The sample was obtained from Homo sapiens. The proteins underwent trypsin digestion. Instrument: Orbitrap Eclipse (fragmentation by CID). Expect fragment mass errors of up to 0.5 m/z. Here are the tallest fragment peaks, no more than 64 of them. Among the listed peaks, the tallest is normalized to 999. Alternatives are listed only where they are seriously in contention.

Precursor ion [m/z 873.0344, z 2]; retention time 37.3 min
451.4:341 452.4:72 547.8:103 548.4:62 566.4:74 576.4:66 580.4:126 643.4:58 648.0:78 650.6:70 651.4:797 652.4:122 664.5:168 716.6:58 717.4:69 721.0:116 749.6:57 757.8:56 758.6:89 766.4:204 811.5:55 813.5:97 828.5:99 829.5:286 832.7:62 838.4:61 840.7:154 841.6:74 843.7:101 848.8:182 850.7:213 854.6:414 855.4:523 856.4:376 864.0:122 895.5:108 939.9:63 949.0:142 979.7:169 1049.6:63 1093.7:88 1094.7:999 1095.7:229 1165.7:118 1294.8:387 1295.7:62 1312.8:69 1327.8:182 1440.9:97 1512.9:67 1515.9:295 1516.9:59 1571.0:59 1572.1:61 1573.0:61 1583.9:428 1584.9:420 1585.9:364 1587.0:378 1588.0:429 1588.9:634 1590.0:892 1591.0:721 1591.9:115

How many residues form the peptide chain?
Number of residues: 7.

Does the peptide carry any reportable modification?
Yes (a TMTpro tag on the N-terminus, a TMTpro tag on K2 and a TMTpro tag on K7).

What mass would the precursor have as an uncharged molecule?
1744.054 Da = 2 × (m/z − 1.00728).

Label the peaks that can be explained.
451.4 y1+
452.4 y1+ iso1
547.8 b4++
580.4 y2+
648.0 b6++
651.4 y3+
652.4 y3+ iso1
664.5 y6++
749.6 y4-NH3+
766.4 y4+
832.7 b2-H2O+
850.7 b2+
864.0 precursor-H2O++
895.5 y5+
979.7 b3+
1094.7 b4+
1095.7 b4+ iso1
1165.7 b5+
1294.8 b6+
1295.7 b6+ iso1
1327.8 y6+

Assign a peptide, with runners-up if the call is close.
[+304.2071]-LK[+304.2071]EDAEK[+304.2071] - confident, 98%

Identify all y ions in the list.
y1, y2, y3, y4, y5 and y6.